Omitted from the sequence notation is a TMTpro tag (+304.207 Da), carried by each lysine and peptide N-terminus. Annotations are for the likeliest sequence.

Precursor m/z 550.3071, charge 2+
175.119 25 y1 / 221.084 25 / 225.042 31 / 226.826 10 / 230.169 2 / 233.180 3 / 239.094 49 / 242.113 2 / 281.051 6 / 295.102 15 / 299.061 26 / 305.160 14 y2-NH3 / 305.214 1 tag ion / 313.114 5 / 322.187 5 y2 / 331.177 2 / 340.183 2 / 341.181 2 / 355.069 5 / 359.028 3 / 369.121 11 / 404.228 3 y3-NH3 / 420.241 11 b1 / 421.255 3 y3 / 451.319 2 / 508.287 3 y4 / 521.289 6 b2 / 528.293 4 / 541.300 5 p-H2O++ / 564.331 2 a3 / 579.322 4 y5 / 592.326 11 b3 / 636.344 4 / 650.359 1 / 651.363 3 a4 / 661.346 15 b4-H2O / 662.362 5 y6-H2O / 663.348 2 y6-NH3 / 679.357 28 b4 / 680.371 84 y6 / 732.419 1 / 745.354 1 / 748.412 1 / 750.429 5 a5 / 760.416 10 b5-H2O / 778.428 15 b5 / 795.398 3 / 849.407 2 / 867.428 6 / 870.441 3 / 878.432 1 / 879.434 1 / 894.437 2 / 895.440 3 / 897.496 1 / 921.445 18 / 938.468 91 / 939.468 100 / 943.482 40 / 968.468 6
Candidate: DTASVFR
Match confidence: secure, 99%
Mass error: +0.2 ppm
Backbone bonds with an ion: 6 of 6
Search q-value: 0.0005
Residues whose order the peaks leave open: none

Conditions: Protease used: trypsin. Mass spectrometer used: Orbitrap Fusion Lumos.